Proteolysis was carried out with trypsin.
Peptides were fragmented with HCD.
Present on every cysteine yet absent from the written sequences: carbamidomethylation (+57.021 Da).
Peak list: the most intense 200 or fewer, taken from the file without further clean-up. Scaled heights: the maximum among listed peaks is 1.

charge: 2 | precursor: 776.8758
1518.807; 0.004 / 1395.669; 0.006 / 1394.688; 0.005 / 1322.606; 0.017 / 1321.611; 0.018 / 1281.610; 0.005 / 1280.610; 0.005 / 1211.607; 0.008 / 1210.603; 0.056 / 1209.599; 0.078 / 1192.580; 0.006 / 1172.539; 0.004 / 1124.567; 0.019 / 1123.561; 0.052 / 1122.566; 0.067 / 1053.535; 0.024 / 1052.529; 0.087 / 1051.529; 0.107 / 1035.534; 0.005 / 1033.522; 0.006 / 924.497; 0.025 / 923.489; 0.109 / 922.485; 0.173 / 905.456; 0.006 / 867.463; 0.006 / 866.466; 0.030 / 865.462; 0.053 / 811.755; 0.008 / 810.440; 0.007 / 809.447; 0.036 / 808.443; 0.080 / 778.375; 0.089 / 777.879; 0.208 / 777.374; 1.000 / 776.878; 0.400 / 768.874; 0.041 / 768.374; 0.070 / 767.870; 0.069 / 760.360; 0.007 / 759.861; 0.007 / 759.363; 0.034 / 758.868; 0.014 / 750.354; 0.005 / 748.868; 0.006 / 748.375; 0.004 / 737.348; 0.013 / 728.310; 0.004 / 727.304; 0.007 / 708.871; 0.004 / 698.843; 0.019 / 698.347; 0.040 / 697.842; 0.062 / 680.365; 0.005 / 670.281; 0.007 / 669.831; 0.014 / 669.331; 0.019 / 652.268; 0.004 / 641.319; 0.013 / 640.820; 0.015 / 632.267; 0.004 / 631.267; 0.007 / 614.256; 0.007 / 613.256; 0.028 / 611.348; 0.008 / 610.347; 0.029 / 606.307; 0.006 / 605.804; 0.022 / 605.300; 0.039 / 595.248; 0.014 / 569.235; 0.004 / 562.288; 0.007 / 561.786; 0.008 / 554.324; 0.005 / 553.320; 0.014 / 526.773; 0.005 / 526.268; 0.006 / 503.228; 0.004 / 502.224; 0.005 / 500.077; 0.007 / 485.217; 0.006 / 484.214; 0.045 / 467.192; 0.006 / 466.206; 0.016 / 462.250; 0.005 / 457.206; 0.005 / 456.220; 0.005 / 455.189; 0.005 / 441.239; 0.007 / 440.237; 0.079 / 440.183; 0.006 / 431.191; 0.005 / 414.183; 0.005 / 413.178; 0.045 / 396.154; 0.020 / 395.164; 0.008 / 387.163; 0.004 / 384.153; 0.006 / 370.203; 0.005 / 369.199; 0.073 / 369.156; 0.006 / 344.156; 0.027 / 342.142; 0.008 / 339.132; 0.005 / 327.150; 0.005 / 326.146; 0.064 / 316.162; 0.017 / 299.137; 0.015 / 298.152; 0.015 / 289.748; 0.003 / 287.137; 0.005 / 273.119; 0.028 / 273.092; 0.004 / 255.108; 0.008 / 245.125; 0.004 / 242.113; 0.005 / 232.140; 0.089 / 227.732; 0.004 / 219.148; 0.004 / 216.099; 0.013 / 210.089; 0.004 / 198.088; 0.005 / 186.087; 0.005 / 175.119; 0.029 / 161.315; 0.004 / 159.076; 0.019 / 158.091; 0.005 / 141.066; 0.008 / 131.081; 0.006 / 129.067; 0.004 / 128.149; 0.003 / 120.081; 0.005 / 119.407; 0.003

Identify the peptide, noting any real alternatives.
GTGGASAEGGPTGLAHGR
Posterior probability: 99%
Next best: none found

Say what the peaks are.
129.067 (internal-GA); 131.081 (a2); 141.066 (b2-18); 158.091 (y1-17); 159.076 (b2); 175.119 (y1); 186.087 (internal-GGA); 198.088 (b3-18); 216.099 (b3); 232.140 (y2); 245.125 (a4); 255.108 (b4-18); 273.119 (b4); 287.137 (internal-TGGA); 316.162 (a5); 326.146 (b5-18); 327.150 (b5-18 iso1); 344.156 (b5); 369.199 (y3); 370.203 (y3 iso1); 413.178 (b6-18); 414.183 (b6-18 iso1); 431.191 (b6); 440.237 (y4); 441.239 (y4 iso1); 484.214 (b7-18); 485.217 (b7-18 iso1); 502.224 (b7); 526.268 (y11(2+)); 526.773 (y11(2+) iso1); 553.320 (y5); 554.324 (y5 iso1); 561.786 (y12(2+)); 562.288 (y12(2+) iso1); 605.300 (y13(2+)); 605.804 (y13(2+) iso1); 606.307 (y13(2+) iso2); 610.347 (y6); 611.348 (y6 iso1); 613.256 (b8-18); 614.256 (b8-18 iso1); 631.267 (b8); 632.267 (b8 iso1); 640.820 (y14(2+)); 641.319 (y14(2+) iso1); 669.331 (y15(2+)); 669.831 (y15(2+) iso1); 670.281 (b9-18); 697.842 (y16(2+)); 698.347 (y16(2+) iso1); 698.843 (y16(2+) iso2); 727.304 (b10-18); 728.310 (b10-18 iso1); 767.870 (precursor-18(2+)); 768.374 (precursor-18(2+) iso1); 768.874 (precursor-18(2+) iso2); 776.878 (precursor(2+)); 808.443 (y8); 809.447 (y8 iso1); 865.462 (y9); 866.466 (y9 iso1); 867.463 (y9 iso2); 905.456 (y10-17); 922.485 (y10); 923.489 (y10 iso1); 924.497 (y10 iso2); 1033.522 (y11-18); 1051.529 (y11); 1052.529 (y11 iso1); 1053.535 (y11 iso2); 1122.566 (y12); 1123.561 (y12 iso1); 1124.567 (y12 iso2); 1192.580 (y13-17); 1209.599 (y13); 1210.603 (y13 iso1); 1211.607 (y13 iso2); 1321.611 (b16); 1322.606 (b16 iso1); 1394.688 (y16)